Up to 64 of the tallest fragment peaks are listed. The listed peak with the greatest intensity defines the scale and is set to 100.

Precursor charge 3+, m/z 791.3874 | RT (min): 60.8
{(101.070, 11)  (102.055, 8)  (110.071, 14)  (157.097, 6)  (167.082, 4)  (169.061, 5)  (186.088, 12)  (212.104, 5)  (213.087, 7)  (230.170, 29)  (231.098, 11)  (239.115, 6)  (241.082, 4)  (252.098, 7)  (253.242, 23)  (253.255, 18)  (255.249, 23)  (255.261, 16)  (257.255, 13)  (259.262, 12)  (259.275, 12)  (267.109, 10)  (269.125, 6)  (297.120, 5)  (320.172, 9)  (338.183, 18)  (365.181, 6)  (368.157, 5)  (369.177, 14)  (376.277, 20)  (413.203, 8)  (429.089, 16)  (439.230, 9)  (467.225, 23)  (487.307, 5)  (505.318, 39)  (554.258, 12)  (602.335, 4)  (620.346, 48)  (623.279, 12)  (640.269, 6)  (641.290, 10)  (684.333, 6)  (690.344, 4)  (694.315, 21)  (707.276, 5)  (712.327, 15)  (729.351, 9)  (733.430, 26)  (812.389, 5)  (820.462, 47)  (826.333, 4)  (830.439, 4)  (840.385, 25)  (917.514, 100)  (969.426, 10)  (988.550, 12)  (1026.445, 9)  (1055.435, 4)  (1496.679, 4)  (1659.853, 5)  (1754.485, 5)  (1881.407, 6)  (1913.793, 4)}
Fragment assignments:
| m/z | ion |
|---|---|
| 376.277 | y1+ |
| 505.318 | y2+ |
| 620.346 | y3+ |
| 733.430 | y4+ |
| 820.462 | y5+ |
| 917.514 | y6+ |
| 988.550 | y7+ |
| 338.183 | b3+ |
| 467.225 | b4+ |
| 554.258 | b5+ |
| 641.290 | b6+ |
| 712.327 | b7+ |
| 840.385 | b8+ |
| 969.426 | b9+ |
| 1026.445 | b10+ |
| 487.307 | y2-H2O+ |
| 602.335 | y3-H2O+ |
| 320.172 | b3-H2O+ |
| 623.279 | b6-H2O+ |
| 694.315 | b7-H2O+ |
| 439.230 | a4+ |
| 684.333 | a7+ |
| 812.389 | a8+ |
| 186.088 | internal GQ |
| 213.087 | internal TE-H2O |
| 231.098 | internal TE |
| 239.115 | internal TH |
| 267.109 | internal HE |
| 368.157 | internal THE |
| 413.203 | internal PSLD |
| 101.070 | immonium Q |
| 102.055 | immonium E |
| 110.071 | immonium H |
| 230.170 | whole tag |
Proposed peptides:
1) VTHESSAQEGQTEAPSLDEK(tmt), 99%
Modifications: a TMT 6/10/11-plex tag on K20
Cleavages seen: 15 of 19
Organism: Cyprinodon variegatus
Measured neutral mass: 2371.140 Da
Order taken from the database: V1-H3, Q11-E13

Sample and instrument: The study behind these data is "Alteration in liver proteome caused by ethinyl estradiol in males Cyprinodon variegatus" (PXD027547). Sample from Cyprinodon variegatus. Sample conditions: run type: fraction series; material: liver; sex: male; TMT mix: 5 ethinyl estradiol 100 ng/L pools and 5 solvent control (DMSO) pools; time: 7 days exposure. The protease used was trypsin. The instrument used was LTQ Orbitrap Elite.